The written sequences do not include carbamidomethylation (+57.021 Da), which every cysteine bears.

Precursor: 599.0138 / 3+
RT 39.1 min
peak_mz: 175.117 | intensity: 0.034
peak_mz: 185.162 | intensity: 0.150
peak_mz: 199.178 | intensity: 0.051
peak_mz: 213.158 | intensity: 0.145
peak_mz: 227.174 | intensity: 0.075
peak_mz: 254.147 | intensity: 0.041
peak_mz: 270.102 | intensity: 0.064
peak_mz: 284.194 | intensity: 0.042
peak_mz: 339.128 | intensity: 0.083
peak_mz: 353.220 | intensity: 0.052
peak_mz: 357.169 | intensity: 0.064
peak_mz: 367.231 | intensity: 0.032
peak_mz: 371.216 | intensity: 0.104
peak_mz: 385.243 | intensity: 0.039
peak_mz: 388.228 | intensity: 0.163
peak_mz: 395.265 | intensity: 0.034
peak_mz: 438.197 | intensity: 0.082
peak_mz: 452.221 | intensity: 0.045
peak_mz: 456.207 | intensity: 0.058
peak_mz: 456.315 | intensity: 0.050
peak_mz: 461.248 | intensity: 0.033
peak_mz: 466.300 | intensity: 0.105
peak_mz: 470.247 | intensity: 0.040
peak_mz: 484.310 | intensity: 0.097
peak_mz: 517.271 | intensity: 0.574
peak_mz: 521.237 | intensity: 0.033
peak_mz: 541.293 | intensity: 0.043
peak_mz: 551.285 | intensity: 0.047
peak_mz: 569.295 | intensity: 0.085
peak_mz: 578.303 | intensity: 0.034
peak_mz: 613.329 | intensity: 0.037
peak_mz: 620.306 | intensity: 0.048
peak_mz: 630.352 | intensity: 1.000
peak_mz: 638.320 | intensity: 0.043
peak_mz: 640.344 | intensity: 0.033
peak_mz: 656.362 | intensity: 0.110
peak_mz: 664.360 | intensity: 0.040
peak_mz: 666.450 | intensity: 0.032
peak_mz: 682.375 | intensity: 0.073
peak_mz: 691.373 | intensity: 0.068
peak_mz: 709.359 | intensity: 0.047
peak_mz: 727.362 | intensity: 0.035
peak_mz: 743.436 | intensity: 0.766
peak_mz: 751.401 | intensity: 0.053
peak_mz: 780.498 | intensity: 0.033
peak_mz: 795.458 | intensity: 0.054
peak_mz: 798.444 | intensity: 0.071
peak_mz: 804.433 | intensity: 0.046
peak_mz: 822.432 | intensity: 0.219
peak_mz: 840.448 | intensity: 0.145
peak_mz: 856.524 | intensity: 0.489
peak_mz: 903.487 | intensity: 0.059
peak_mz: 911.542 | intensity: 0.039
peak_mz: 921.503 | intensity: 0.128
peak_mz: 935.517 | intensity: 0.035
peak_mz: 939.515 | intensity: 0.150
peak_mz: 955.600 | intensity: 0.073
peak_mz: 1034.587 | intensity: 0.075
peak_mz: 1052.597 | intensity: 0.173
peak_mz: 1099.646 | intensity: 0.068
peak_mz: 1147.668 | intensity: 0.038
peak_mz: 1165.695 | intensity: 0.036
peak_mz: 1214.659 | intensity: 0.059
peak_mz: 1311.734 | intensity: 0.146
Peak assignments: 175.117 = y1 +R, 388.228 = y3 +NV, 517.271 = y4 +E, 630.352 = y5 +L, 743.436 = y6 +L, 856.524 = y7 +L, 955.600 = y8 +V, 1099.646 = y10 +GS, 1214.659 = y11 +D, 1311.734 = y12 +P, 656.362 = y12++, 213.158 = b2 +LV, 284.194 = b3 +A, 484.310 = b5 +SL, 840.448 = b9, 939.515 = b10 +V, 1052.597 = b11 +L, 1165.695 = b12 +L, 613.329 = y5-NH3, 353.220 = b4-H2O, 466.300 = b5-H2O, 822.432 = b9-H2O, 921.503 = b10-H2O, 1034.587 = b11-H2O, 1147.668 = b12-H2O, 185.162 = a2, 456.315 = a5, 199.178 = int LL-CO, 227.174 = int LL, 456.207 = int PDGSV
ID: LVASLPDGSVLLLENVR
ID confidence: 0.99
Not ruled out: none
Modifications: none
Chemical formula: C80H139N21O25
Share of listed intensity explained: 76%
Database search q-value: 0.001
Neutral mass: 1794.020 Da
Order taken from the database: L1-V2, S4-L5, G8-S9, N15-V16

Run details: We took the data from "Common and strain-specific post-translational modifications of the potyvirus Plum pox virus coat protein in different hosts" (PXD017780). Experimental condition: material: purified virions; extract: phosphopeptide enrichment (IMAC). enzyme=trypsin. Instrument of acquisition: TripleTOF 5600.